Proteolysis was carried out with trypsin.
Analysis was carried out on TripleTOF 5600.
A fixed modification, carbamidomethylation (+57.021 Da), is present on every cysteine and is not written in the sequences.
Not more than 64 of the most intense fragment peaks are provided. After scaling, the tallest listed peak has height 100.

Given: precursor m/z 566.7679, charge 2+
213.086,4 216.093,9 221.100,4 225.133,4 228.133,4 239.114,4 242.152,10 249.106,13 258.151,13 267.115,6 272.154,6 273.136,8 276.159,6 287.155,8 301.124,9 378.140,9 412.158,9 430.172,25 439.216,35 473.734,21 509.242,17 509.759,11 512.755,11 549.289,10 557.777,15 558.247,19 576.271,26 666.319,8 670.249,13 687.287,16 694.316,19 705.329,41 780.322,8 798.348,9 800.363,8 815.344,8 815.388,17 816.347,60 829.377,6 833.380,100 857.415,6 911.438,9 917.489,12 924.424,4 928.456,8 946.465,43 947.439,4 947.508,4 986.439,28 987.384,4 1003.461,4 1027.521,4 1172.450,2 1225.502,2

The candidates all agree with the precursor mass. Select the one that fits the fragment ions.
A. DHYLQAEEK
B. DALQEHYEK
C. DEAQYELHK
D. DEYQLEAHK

Answer: B (DALQEHYEK).

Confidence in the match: secure, 99%
Fragment assignments:
833.38 → y6
816.35 → y6-NH3
946.47 → y7
705.33 → y5
439.22 → y3
986.44 → b8
576.27 → y4
430.17 → internal EHY
473.73 → y7++
558.25 → p-NH3++
694.32 → b6
242.15 → internal LQ
666.32 → a6
928.46 → y7-H2O
276.16 → y2